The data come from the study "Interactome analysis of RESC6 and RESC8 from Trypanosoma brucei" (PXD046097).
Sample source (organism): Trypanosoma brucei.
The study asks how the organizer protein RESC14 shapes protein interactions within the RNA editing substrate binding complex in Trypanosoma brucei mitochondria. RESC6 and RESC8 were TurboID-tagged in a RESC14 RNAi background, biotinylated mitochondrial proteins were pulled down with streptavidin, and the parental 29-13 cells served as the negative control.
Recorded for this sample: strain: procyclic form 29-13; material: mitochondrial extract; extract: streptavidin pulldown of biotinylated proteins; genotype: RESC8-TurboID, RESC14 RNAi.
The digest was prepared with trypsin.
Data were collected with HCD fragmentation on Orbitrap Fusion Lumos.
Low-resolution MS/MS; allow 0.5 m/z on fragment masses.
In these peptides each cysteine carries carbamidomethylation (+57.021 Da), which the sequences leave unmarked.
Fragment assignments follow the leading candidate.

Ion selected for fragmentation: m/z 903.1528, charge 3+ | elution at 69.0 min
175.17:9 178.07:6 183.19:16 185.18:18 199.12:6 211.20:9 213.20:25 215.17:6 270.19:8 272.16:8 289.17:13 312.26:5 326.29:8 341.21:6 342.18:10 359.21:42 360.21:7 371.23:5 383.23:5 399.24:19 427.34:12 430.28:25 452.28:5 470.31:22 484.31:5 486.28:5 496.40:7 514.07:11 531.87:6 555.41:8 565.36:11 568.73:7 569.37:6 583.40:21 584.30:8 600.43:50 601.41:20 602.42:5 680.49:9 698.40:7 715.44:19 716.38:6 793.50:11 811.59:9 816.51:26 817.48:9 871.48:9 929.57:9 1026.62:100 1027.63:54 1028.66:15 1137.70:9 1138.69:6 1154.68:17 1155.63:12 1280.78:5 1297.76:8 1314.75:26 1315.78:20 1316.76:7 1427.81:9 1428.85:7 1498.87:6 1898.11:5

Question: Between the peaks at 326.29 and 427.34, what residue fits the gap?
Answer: The residue matching the gap of 101.05 is threonine (T), residue mass 101.05.

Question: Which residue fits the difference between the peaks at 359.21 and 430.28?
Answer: The separation is 71.07, consistent with alanine (A) at residue mass 71.04.

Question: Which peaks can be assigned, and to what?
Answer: 175.17 is y1, 359.21 is y3, 430.28 is y4, 272.16 is y5^2+, 600.43 is y6, 715.44 is y7, 816.51 is y8, 929.57 is y9, 1026.62 is y10, 514.07 is y10^2+, 1154.68 is y11, 1314.75 is y12, 1427.81 is y13, 1498.87 is y14, 213.20 is b2, 326.29 is b3, 427.34 is b4, 811.59 is b8, 1280.78 is b13, 341.21 is y3-H2O, 342.18 is y3-NH3, 1137.70 is y11-NH3, 1297.76 is y12-NH3, 496.40 is b5-H2O, 680.49 is b7-H2O, 793.50 is b8-H2O, 185.18 is a2, 486.28 is a5, 583.40 is b6-H2O or y6-NH3, 360.21 is y3 isotope, 716.38 is y7 isotope, 817.48 is y8 isotope, 1027.63 is y10 isotope, 1138.69 is y11-NH3 isotope, 1155.63 is y11 isotope, 1315.78 is y12 isotope, 1428.85 is y13 isotope

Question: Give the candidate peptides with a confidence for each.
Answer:
* VLLTSSPIPTAEALCQPLTDGLAPSR: confident

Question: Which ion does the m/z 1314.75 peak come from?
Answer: The peak at m/z 1314.75 is the ion y12, which here means the last 12 residues (CQPLTDGLAPSR), charge 1+.

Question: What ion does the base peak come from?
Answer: The peak at m/z 1026.62 belongs to y10, i.e. the last 10 residues (PLTDGLAPSR), charge 1+.

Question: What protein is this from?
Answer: REH2 DRSM domain-containing protein (Tb03.26J7.370, Q580M1), residues 1579 to 1604.

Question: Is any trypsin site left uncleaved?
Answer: The peptide contains none.